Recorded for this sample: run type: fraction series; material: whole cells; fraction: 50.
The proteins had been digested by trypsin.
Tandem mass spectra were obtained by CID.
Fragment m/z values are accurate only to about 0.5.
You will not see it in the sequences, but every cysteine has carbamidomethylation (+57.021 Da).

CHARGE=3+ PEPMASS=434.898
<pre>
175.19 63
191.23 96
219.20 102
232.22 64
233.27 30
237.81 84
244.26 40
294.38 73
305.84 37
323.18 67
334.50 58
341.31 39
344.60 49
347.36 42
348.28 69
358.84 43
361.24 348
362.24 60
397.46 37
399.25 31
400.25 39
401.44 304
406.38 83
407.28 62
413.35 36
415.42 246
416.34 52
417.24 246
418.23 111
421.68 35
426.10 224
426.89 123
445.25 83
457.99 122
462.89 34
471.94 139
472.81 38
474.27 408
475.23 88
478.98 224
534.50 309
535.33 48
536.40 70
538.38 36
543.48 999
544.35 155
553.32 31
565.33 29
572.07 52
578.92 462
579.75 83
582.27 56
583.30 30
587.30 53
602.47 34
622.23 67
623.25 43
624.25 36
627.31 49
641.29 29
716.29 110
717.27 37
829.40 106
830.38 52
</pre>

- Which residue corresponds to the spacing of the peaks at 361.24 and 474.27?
  Here the gap is 113.03, a match for leucine or isoleucine (L/I) with its residue mass of 113.08.

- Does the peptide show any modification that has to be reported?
  No, none to report.

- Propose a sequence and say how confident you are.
  GSSNGGANALLSVR
Estimated confidence: probable

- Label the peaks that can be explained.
  175.19 = y1; 232.22 = b3; 237.81 = y4++; 361.24 = y3; 362.24 = y3 isotope; 406.38 = b10-H2O++; 415.42 = b10++; 471.94 = b11++; 474.27 = y4; 475.23 = y4 isotope; 536.40 = y11++; 587.30 = y5; 716.29 = b9; 717.27 = b9 isotope; 829.40 = b10; 830.38 = b10 isotope

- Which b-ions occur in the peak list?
  b3, b9, b10 and b11.